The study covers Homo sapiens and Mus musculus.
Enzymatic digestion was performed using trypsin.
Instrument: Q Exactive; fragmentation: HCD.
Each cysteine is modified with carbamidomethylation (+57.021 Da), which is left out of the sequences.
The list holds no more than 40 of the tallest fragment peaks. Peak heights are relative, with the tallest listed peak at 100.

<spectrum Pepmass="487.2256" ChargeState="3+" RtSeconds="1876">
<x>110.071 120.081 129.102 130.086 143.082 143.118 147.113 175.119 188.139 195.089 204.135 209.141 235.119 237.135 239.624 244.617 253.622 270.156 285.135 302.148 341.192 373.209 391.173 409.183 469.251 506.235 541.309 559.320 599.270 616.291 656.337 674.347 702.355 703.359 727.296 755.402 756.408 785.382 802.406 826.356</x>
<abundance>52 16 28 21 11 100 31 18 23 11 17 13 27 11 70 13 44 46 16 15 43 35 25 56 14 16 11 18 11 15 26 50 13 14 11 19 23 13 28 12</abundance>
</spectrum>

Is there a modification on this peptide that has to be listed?
No, none.

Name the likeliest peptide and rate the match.
FHCVGGSVQDPEK (0.99)

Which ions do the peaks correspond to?
110.07 -> H immonium, 120.08 -> F immonium, 129.10 -> y1-H2O, 130.09 -> y1-NH3, 147.11 -> y1, 244.62 -> y4^2+, 285.14 -> b2, 373.21 -> y3, 599.27 -> y5-NH3, 616.29 -> y5, 727.30 -> b7-H2O, 785.38 -> y7-NH3, 802.41 -> y7, 826.36 -> b8-H2O

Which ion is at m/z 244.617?
The peak at m/z 244.617 is y4^2+: the last 4 residues (DPEK), charge 2+.